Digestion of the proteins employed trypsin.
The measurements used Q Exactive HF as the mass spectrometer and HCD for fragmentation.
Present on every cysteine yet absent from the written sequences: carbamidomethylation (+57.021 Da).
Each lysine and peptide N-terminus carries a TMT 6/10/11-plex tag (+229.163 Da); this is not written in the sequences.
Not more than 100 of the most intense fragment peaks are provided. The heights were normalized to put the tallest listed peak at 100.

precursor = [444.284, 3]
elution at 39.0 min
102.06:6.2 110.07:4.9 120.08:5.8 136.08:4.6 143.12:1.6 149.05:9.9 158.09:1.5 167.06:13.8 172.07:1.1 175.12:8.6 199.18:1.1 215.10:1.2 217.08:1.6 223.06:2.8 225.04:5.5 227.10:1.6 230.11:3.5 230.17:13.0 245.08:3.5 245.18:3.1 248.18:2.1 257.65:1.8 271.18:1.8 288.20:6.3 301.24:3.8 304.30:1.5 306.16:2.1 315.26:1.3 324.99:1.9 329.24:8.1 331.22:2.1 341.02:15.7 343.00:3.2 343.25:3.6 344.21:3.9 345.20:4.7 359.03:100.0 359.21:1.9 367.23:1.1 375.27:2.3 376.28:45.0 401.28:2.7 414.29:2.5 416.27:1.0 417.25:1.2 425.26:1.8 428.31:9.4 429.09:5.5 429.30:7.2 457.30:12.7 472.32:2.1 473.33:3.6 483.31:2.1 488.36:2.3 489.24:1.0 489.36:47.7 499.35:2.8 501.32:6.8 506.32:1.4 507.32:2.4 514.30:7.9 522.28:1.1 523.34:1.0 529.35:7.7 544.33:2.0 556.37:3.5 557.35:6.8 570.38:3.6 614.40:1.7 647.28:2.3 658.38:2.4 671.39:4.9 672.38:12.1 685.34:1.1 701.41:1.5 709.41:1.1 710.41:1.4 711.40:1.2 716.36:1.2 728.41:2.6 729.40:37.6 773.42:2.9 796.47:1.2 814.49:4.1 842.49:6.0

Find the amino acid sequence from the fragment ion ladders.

The precursor sits at m/z 444.284 with charge 3+, so the neutral mass is 1329.830 Da.

The b ladder begins at 1.007 (a proton) and is read from the N-terminus:
b1 329.24: +328.23 = V with the terminal +229.16
b2 428.31: +99.07 = V
b3 557.35: +129.04 = E
b4 672.38: +115.03 = D
b5 729.40: +57.02 = G
b6 842.49: +113.09 = L/I
From the final b ion to the full peptide (MH+, water subtracted): 470.34 = a mass that would fit K(+229.16) + L/I

Together the steps give VVEDGL{470.34}, with each open stretch written as its mass. L stands for leucine or isoleucine, which have the same mass.

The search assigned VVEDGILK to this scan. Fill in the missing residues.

Gap 470.34 -> LK[TMT6plex] (470.342)
The whole peptide comes to 1329.827 Da, against 1329.830 measured.

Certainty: almost certain
Annotated peaks:
m/z 102.06: imm(E)
m/z 230.17: cleaved tag
m/z 245.18: y2^2
m/z 301.24: a1
m/z 329.24: b1
m/z 376.28: y1
m/z 428.31: b2
m/z 489.36: y2
m/z 557.35: b3
m/z 672.38: b4
m/z 729.40: b5
m/z 814.49: a6
m/z 842.49: b6